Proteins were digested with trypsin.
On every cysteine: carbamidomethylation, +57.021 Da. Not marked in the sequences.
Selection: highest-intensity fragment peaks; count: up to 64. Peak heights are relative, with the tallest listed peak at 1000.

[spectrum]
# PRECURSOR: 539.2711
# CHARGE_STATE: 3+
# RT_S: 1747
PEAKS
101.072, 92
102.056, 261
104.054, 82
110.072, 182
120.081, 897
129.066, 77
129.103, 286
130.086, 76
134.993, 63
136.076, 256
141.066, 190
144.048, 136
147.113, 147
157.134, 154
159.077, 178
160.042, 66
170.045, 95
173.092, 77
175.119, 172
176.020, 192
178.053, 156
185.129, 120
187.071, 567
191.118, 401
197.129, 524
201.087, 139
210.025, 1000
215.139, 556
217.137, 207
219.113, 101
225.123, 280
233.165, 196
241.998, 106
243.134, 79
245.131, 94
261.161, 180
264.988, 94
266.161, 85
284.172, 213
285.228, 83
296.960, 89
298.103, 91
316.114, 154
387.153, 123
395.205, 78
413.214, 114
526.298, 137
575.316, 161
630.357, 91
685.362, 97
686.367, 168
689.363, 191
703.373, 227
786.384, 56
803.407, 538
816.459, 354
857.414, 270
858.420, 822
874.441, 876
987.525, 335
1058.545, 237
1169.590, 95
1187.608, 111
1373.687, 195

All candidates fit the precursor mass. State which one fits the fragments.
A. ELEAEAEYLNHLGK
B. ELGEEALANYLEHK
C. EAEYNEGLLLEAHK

B. Totals of matched b and y ions: 3 for A, 10 for B and 3 for C.

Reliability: high
Peak identities: 102.056 (a(1)), 110.072 (imm(H)), 129.103 (y(1)-H2O), 130.086 (y(1)-NH3), 136.076 (imm(Y)), 147.113 (y(1)), 215.139 (a(2)), 225.123 (b(2)-H2O), 243.134 (b(2)), 266.161 (y(2)-H2O), 284.172 (y(2)), 298.103 (int GEE-H2O), 316.114 (int GEE), 387.153 (int GEEA), 395.205 (y(3)-H2O), 413.214 (y(3)), 526.298 (y(4)), 689.363 (y(5)), 786.384 (y(6)-NH3), 803.407 (y(6)), 857.414 (y(7)-NH3), 874.441 (y(7)), 987.525 (y(8)), 1169.590 (y(10)-H2O), 1187.608 (y(10))